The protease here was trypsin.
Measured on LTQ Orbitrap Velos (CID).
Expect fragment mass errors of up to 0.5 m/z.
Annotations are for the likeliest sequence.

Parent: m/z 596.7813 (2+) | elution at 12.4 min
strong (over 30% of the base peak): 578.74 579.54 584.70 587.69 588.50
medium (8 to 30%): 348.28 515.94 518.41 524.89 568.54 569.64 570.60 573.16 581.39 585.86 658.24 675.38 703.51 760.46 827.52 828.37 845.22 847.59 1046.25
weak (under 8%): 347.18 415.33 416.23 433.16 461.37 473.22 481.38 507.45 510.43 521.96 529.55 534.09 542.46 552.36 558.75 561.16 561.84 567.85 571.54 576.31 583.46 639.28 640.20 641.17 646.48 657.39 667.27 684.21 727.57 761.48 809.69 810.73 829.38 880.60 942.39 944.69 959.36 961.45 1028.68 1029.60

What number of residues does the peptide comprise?
13 residues long.

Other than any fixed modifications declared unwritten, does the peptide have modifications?
No.

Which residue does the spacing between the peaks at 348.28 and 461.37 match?
Gap of 113.09 observed, consistent with residue mass 113.08 for leucine or isoleucine (L/I).

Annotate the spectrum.
348.28 [y3 +NSK], 461.37 [y4 +I], 518.41 [y5 +G], 646.48 [y6 +Q], 703.51 [y7 +G], 760.46 [y8 +G], 847.59 [y9 +S], 524.89 [y11^2+ +SN], 568.54 [y12^2+ +S], 675.38 [b8], 515.94 [y11-H2O^2+], 416.23 [b5-NH3], 473.22 [b6-NH3], 657.39 [b8-H2O], 658.24 [b8-NH3], 827.52 [b10-H2O], 942.39 [b11-NH3], 1029.60 [b12-NH3], 587.69 [parent-H2O^2+], 761.48 [y8 isotope]

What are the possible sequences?
GSSNSGGQGINSK (prob. 0.99)

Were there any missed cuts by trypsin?
The peptide contains none.

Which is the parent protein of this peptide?
Secreted beta-glucosidase sun1 like protein (HYQ45_017778, A0A8I2Z3C3), residues 156 to 168.

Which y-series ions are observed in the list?
y3, y4, y5, y6, y7, y8, y9, y11 and y12.

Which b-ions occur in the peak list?
b8.